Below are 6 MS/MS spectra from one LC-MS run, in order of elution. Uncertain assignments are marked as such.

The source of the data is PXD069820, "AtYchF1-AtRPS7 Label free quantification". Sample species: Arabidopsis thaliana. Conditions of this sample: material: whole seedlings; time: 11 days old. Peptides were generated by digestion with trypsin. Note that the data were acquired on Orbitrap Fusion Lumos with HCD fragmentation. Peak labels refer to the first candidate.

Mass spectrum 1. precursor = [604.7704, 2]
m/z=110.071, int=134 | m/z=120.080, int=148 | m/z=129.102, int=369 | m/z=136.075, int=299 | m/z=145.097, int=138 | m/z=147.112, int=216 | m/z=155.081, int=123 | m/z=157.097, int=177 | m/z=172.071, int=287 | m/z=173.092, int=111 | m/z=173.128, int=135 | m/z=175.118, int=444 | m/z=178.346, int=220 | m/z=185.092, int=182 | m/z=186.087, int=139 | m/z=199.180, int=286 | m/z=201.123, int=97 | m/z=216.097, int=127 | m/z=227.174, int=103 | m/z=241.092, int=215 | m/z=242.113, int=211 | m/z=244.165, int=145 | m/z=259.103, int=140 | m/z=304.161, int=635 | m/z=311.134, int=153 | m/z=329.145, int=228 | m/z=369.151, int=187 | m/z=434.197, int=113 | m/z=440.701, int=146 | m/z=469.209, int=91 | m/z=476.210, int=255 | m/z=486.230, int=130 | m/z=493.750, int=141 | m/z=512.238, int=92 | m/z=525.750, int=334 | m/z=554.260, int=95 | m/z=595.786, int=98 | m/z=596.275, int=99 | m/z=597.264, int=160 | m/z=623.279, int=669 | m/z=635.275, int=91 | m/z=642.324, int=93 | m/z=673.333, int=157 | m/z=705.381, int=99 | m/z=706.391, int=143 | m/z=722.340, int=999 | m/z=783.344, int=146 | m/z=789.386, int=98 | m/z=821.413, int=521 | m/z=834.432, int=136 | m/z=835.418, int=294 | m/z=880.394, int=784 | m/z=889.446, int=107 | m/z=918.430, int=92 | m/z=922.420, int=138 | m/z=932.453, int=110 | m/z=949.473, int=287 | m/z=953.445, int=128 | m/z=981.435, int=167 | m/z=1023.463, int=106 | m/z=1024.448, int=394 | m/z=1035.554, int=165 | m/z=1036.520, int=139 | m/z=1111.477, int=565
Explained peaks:
mz,ion
175.118,y_1 +R
434.197,y_4 +GSD
597.264,y_5 +Y
783.344,y_6 +W
880.394,y_7 +P
440.701,y_7(2+)
1024.448,y_9 +GS
1111.477,y_10 +S
185.092,b_2 +PS
242.113,b_3 +G
329.145,b_4 +S
311.134,b_4-18
157.097,a_2
136.075,immonium Y
Top candidate: PSGSPWYGSDR (prob. 99%)
Molecular formula: C53H73N15O18; Calculated mass: 1207.5258 Da; Precursor error: +0.4 ppm; Neutral mass: 1207.526 Da

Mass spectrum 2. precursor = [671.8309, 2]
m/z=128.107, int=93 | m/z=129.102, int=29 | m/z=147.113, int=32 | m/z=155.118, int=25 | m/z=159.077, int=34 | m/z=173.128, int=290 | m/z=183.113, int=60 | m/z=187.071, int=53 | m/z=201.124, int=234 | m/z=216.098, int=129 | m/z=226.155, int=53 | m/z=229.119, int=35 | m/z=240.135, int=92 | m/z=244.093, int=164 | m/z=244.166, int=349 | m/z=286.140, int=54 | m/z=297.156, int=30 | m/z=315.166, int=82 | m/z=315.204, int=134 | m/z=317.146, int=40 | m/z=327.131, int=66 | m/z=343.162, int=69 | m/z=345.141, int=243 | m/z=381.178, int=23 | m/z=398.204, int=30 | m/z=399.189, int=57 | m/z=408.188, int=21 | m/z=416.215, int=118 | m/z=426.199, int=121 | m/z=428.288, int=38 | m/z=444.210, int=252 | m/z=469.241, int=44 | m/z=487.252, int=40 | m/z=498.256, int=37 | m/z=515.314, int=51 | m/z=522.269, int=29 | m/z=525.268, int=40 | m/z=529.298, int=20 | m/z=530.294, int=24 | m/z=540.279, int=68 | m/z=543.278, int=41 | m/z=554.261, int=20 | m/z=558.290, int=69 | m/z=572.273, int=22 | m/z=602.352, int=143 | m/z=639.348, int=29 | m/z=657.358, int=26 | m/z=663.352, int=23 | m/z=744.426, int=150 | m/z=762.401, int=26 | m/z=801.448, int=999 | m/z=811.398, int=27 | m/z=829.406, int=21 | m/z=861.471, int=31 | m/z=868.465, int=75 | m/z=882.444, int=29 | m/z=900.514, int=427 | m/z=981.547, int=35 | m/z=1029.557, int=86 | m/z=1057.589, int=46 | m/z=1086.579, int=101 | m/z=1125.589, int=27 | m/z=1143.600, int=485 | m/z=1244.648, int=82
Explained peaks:
mz,ion
868.465,y_7
981.547,y_8 +L
Top candidate: NSC[Carbamidomethyl]LSNELHLR (prob. 45%); else ISGGTASFPYTNK (prob. 30%)
Another sequence also explains some of the peaks.
Neutral mass: 1341.647 Da

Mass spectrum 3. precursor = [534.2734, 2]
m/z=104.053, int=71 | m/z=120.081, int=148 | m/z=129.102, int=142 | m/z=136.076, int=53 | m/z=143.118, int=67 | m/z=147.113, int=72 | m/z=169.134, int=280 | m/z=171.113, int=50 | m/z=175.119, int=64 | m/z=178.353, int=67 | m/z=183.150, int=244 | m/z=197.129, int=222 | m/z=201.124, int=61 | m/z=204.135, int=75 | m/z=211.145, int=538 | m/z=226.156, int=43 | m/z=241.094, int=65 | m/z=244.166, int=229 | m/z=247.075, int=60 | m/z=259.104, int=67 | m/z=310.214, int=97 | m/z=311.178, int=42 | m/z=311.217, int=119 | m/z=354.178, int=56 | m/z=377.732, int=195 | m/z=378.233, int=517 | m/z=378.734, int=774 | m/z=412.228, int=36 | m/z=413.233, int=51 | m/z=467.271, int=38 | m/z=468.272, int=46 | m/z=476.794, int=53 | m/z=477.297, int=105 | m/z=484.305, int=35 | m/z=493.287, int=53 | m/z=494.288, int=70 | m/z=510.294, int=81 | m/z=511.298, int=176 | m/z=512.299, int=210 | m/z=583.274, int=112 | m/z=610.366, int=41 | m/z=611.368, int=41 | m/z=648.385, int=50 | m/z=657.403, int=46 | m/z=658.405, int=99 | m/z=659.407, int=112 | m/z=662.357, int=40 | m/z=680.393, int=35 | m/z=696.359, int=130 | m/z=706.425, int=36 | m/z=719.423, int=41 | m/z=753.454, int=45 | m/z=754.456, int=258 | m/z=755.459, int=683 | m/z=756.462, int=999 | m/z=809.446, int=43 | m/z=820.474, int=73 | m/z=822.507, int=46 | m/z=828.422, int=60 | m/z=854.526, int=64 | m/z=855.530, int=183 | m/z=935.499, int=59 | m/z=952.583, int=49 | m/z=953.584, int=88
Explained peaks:
mz,ion
147.113,y_1 +K
204.135,y_2 +G
583.274,y_5 +SYE
696.359,y_6 +I
809.446,y_7 +L
259.104,b_3 +[Carbamyl]-GGT
129.102,y_1-18
241.094,b_3-18
354.178,b_4-18
136.076,immonium Y
Top candidate: [Carbamyl]-GGTLISYEGK (prob. 30%)
Neutral mass: 1066.532 Da

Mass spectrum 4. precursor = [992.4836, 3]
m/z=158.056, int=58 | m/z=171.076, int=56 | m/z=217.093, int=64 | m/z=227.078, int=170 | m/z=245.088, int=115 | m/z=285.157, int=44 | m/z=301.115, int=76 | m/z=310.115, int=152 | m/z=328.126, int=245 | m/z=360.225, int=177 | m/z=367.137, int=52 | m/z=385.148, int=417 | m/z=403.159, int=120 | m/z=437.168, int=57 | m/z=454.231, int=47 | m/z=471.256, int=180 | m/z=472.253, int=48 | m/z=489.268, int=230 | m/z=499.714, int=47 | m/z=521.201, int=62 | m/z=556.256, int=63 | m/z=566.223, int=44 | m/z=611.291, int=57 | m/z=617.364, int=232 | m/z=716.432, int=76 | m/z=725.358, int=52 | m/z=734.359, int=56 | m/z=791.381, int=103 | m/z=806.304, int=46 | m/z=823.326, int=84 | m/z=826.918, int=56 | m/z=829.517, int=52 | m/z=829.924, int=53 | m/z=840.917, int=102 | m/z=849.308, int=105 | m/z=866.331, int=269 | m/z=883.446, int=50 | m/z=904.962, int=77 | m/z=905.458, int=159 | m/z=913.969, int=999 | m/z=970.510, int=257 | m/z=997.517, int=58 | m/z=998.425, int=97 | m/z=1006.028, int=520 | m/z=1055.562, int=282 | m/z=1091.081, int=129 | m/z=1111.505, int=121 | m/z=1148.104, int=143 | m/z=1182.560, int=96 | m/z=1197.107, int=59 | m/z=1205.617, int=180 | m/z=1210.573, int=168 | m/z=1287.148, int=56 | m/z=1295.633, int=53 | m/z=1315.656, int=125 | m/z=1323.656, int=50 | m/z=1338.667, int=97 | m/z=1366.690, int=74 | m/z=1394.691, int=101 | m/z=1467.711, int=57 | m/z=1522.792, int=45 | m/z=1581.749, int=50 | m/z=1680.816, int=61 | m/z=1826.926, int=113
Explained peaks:
mz,ion
360.225,y_3 +NVK
489.268,y_4 +E
617.364,y_5 +K
716.432,y_6 +V
829.517,y_7 +L
829.924,y_15(2+)
1826.926,y_17 +PA
913.969,y_17(2+)
970.510,y_18(2+) +L
1006.028,y_19(2+) +A
1055.562,y_20(2+) +V
1091.081,y_21(2+) +A
1148.104,y_22(2+) +N
1205.617,y_23(2+) +D
1287.148,y_24(2+) +Y
1315.656,y_25(2+) +G
158.056,b_2 +[Carbamyl]-GG
245.088,b_3 +S
403.159,b_5 +TG
566.223,b_6 +Y
866.331,b_9 +DNA
471.256,y_4-18
904.962,y_17-18(2+)
905.458,y_17-17(2+)
997.517,y_19-17(2+)
1197.107,y_23-17(2+)
227.078,b_3-18
328.126,b_4-18
385.148,b_5-18
849.308,b_9-17
217.093,a_3
285.157,internal-NAV
301.115,internal-DNA
437.168,internal-TGYD
Top candidate: [Carbamyl]-GGSTGYDNAVALPAGGRGDEEELVKENVK (prob. 85%)
Molecular formula: C124H199N37O48; Calculated mass: 2974.4268 Da; Precursor error: +0.7 ppm; Species: Arabidopsis thaliana; Neutral mass: 2974.429 Da

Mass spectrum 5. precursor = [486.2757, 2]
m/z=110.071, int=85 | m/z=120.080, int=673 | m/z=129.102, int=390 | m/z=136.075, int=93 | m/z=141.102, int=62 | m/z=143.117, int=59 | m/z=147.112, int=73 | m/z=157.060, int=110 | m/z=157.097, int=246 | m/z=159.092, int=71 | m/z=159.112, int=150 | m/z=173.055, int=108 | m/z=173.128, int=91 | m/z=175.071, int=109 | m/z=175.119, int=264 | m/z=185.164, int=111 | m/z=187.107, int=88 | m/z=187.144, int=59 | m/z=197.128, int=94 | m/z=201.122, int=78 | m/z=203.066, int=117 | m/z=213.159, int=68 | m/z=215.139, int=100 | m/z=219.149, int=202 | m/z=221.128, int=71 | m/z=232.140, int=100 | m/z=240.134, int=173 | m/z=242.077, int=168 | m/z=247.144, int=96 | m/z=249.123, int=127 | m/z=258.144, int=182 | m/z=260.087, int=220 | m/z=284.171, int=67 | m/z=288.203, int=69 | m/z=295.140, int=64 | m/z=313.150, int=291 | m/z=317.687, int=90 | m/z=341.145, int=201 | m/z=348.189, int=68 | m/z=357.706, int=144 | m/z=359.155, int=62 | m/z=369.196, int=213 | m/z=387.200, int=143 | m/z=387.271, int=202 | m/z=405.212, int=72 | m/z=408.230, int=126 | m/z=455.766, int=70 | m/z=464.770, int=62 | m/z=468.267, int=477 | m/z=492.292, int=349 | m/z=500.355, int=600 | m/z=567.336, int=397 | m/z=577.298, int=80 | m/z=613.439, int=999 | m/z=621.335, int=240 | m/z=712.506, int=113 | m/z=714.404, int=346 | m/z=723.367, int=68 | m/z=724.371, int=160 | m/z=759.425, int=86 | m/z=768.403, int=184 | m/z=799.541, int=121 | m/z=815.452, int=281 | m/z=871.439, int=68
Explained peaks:
mz,ion
175.119,y_1 +R
232.140,y_2 +G
369.196,y_3 +H
468.267,y_4 +V
567.336,y_5 +V
284.171,y_5(2+)
714.404,y_6 +F
357.706,y_6(2+)
815.452,y_7 +T
408.230,y_7(2+)
157.097,b_1 +[Carbamyl]-L
258.144,b_2 +T
405.212,b_3 +F
240.134,b_2-18
387.200,b_3-18
129.102,a_1
348.189,internal-TFV
110.071,immonium H
120.080,immonium F
Top candidate: [Carbamyl]-LTFVVHGR (prob. 85%)
Molecular formula: C44H70N14O11; Calculated mass: 970.5348 Da; Precursor error: +2.1 ppm; Species: Arabidopsis thaliana; Neutral mass: 970.537 Da

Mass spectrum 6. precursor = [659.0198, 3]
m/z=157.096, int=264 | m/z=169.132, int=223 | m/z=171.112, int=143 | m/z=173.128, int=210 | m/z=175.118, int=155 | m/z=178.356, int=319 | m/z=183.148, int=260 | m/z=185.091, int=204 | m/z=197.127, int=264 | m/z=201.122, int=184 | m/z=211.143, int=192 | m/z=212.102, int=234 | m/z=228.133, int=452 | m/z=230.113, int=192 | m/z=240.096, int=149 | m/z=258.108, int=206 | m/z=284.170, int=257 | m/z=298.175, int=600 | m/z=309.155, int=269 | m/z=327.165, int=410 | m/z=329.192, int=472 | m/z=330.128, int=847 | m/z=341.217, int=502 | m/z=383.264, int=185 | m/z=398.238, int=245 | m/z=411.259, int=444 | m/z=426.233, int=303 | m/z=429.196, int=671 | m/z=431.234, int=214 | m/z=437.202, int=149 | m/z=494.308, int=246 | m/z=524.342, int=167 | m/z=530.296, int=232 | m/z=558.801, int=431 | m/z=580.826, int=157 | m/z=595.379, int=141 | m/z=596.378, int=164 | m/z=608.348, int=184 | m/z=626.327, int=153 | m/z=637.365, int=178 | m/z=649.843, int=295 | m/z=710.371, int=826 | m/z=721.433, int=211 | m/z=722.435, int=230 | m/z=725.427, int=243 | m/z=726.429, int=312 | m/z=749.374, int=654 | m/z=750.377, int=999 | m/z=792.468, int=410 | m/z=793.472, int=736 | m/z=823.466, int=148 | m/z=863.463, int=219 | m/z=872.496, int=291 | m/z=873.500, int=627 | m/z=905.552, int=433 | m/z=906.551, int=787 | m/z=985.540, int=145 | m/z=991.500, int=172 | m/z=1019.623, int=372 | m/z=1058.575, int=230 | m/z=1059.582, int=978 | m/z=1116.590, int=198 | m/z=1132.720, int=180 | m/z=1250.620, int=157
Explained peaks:
mz,ion
175.118,y_1 +R
329.192,y_3 +PG
710.371,y_6 +PFH
1250.620,y_12
228.133,b_3 +AGV
398.238,b_5 +VA
Top candidate: AGVVAVEVTGGPDIPFHPGR (prob. 90%)
Molecular formula: C89H139N25O26; Calculated mass: 1974.0323 Da; Precursor error: +2.7 ppm; Neutral mass: 1974.038 Da